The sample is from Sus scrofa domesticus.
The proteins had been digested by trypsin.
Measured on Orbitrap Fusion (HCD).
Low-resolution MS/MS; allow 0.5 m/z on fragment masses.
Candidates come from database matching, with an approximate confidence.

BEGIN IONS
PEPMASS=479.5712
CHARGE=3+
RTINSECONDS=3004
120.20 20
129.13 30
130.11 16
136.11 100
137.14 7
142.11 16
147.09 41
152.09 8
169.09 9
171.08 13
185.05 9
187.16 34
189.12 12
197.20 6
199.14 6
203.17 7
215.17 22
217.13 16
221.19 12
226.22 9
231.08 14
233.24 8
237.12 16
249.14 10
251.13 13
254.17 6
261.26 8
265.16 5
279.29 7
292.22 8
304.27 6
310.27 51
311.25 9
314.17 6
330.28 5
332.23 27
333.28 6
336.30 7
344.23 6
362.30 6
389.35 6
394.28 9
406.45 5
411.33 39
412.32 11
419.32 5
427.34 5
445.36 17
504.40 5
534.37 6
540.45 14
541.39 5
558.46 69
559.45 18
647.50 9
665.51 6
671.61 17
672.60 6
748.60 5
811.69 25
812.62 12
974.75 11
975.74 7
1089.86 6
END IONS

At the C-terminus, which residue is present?
K (lysine).

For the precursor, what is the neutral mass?
The calculation (m/z − 1.00728) × 3 returns 1435.692 Da.

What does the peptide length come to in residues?
A total of 12 residues.

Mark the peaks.
y1 (147.09), y2 (310.27), y3 (411.33), y4 (558.46), y5 (671.61), y5++ (336.30), b2 (215.17), b3 (330.28), b4 (445.36), b6 (665.51), y1-H2O (129.13), y2-H2O (292.22), y3-NH3 (394.28), y4-H2O (540.45), y7-H2O++ (406.45), b2-H2O (197.20), b4-H2O (427.34), a2 (187.16), imm. F (120.20), imm. Y (136.11), y3 iso1 (412.32), y4 iso1 (559.45), y5 iso1 (672.60)

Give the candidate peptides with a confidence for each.
LTDDYGTIFTYK 0.99

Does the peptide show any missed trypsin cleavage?
No missed cleavages.

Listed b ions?
b2, b3, b4 and b6.

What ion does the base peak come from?
For m/z 136.11, the assignment is imm. Y: the immonium ion of tyrosine.

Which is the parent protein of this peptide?
Major seminal plasma glycoprotein PSP-I (P35495), residues 34 to 45; the same sequence is also encoded elsewhere (other genes: 5).